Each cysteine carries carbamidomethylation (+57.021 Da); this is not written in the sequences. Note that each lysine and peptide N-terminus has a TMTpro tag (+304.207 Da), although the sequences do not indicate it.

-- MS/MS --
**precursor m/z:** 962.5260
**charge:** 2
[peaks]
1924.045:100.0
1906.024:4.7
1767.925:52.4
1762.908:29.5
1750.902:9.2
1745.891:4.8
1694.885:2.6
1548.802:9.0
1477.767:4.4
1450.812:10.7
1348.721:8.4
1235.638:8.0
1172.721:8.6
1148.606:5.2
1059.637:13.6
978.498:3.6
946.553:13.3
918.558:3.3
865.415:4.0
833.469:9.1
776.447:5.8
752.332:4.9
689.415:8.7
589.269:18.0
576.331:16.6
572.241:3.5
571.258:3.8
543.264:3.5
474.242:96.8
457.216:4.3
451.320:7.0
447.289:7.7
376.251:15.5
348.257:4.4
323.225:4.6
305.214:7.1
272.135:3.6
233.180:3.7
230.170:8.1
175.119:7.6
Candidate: AAELSGLLLYN[Deamidated]GQNR
Conf.: 99%
Modified residues: deamidation on N11 | From protein: Agrin (AGRN, A0A9F2QBI9) | Protein positions: 455-469 | Species: Python bivittatus | Precursor neutral mass: 1923.037 Da | Order taken from the database: G12-N14
Peaks accounted for: y1 at 175.12 | y2-17 at 272.14 | whole tag at 305.21 | a1 at 348.26 | b1 at 376.25 | b2 at 447.29 | y4-17 at 457.22 | y4 at 474.24 | y5-17 at 572.24 | b3 at 576.33 | y5 at 589.27 | b4 at 689.42 | y6 at 752.33 | b5 at 776.45 | b6 at 833.47 | y7 at 865.42 | a7 at 918.56 | b7 at 946.55 | y8 at 978.50 | b8 at 1059.64 | y10 at 1148.61 | b9 at 1172.72 | y11 at 1235.64 | y12 at 1348.72 | b11 at 1450.81 | y13 at 1477.77 | y14 at 1548.80 | p at 1924.05

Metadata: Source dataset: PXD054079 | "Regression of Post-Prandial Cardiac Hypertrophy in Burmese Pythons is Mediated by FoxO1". Species: Python bivittatus. The sample: material: heart ventricle tissue; mixed: pooled feeding timepoints (TMT multiplex). Protease for the digest: trypsin. Data were collected on Q Exactive HF-X. Peaks come from MaxQuant's processed lists, in which most multiply charged fragments are given as 1+.